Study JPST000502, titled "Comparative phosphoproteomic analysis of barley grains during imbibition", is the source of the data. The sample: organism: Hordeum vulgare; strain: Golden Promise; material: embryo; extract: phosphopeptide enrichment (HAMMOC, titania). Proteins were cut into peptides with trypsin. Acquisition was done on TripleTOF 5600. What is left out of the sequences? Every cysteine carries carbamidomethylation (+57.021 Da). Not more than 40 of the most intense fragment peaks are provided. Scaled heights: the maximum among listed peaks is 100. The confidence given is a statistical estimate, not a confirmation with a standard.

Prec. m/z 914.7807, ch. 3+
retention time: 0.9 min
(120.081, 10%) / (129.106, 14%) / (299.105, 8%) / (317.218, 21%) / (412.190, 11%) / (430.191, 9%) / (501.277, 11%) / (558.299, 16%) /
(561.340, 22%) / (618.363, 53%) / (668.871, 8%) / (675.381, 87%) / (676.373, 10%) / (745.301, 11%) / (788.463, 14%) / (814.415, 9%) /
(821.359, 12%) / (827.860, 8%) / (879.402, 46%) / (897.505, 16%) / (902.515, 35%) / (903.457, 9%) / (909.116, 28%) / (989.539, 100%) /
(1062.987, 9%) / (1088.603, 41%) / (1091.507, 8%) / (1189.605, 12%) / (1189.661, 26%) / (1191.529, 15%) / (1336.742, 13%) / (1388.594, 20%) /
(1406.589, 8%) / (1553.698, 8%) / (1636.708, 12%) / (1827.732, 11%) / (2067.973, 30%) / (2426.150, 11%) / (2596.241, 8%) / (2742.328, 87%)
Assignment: DNSLKPEDYEGGTFTVSNLGGPFGIK
Reliability: 99%
Competing matches: none in contention
Modifications: none; Formula: C122H184N30O42; Explained intensity: 81%; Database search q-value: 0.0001; Observed mass: 2741.320 Da; Stretches of unproven order: D1-L4, P6-E10, G11-T13, P22-F23, G24-I25
Fragment matches:
* 989.539 = y10
* 675.381 = y7
* 2742.328 = prec
* 618.363 = y6
* 1088.603 = y11
* 902.515 = y9
* 2067.973 = b19
* 909.116 = prec-17(3+)
* 1189.661 = y12
* 561.340 = y5
* 317.218 = y3
* 1388.594 = b13-18
* 558.299 = b5
* 1191.529 = b10
* 788.463 = y8
* 1336.742 = y13
* 1636.708 = b15-18
* 412.190 = b4-18
* 2426.150 = b23
* 120.081 = immonium F
* 1062.987 = b20(2+)
* 430.191 = b4
* 668.871 = y13(2+)
* 827.860 = b15(2+)
* 1091.507 = b21(2+)
* 1553.698 = b14
* 2596.241 = b25
* 1406.589 = b13